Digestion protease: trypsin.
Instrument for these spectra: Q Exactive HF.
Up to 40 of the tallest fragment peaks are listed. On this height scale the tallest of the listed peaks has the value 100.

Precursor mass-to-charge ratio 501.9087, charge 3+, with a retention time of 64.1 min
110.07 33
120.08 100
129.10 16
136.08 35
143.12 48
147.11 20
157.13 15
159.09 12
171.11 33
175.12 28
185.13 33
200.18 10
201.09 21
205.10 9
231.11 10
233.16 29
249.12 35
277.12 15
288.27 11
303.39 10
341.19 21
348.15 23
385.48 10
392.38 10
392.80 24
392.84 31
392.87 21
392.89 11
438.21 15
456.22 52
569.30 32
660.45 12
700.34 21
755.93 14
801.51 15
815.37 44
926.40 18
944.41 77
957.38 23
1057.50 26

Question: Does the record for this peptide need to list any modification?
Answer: No reportable modification.

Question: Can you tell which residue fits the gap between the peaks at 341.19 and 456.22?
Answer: Taking the difference yields 115.03, in agreement with aspartate (D), residue mass 115.03.

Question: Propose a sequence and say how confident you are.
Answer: VAEFLEDMIDGHK
Confidence in the match: secure, 99%

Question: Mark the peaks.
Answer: y1 at 147.11; y3 at 341.19; y4 at 456.22; y5 at 569.30; y6 at 700.34; y7 at 815.37; y8 at 944.41; y9 at 1057.50; b2 at 171.11; y1-H2O at 129.10; y4-H2O at 438.21; y8-H2O at 926.40; a2 at 143.12; internal AE at 201.09; internal EF-CO at 249.12; internal EF at 277.12; internal AEF at 348.15; H immonium at 110.07; F immonium at 120.08

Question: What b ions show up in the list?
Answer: b2.

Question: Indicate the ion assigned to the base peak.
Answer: m/z 120.08 is identified as F immonium, representing the immonium ion of phenylalanine.